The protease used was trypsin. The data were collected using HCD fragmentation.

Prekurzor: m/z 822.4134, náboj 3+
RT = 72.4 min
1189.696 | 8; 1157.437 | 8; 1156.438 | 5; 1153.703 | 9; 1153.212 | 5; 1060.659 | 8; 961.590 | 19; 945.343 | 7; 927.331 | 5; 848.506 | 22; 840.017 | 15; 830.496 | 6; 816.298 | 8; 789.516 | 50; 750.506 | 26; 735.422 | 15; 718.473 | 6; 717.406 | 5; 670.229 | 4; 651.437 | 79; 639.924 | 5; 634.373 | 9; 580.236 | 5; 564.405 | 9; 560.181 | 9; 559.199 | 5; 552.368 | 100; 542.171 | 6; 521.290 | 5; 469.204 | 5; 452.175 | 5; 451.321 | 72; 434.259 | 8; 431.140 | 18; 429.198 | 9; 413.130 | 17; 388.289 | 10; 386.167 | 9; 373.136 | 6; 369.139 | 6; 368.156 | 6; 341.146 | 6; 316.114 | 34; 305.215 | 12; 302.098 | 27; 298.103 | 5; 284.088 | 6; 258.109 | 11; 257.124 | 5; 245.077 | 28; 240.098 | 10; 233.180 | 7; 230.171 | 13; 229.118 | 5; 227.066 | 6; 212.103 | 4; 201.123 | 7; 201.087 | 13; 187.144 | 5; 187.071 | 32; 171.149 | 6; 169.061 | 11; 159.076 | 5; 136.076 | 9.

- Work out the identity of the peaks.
  159.076 a2, 169.061 b2-H2O, 187.071 b2, 201.087 int. AE, 201.123 int. VT, 227.066 int. ED-H2O, 229.118 int. DL, 240.098 int. EQ-H2O, 245.077 int. ED, 257.124 int. QQ, 258.109 int. EQ, 284.088 int. GED-H2O, 298.103 b3-H2O, 302.098 int. GED, 305.215 cleaved tag, 316.114 b3, 368.156 int. EQQ-H2O, 373.136 int. DEQ, 386.167 int. EQQ, 413.130 b4-H2O, 429.198 int. IAED, 431.140 b4, 451.321 y1, 542.171 b5-H2O, 552.368 y2, 560.181 b5, 651.437 y3, 670.229 b6-H2O, 750.506 y4, 816.298 b7, 927.331 b8-H2O, 945.343 b8, 961.590 y6-NH3, 1156.438 b10-H2O, 1157.437 b10-H2O M+1

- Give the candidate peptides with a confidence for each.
  (ac)-SGEDEQQEQTIAEDLVVTK(tmtpro) 99%

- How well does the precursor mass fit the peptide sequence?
  By calculation the m/z is 822.4120, which means an error of +1.7 ppm.

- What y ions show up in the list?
  y1, y2, y3 and y4.

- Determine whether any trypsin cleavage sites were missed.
  Zero missed sites.

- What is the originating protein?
  Proliferation-associated protein 2G4 (PA2G4, Q9UQ80), residues 2 to 20.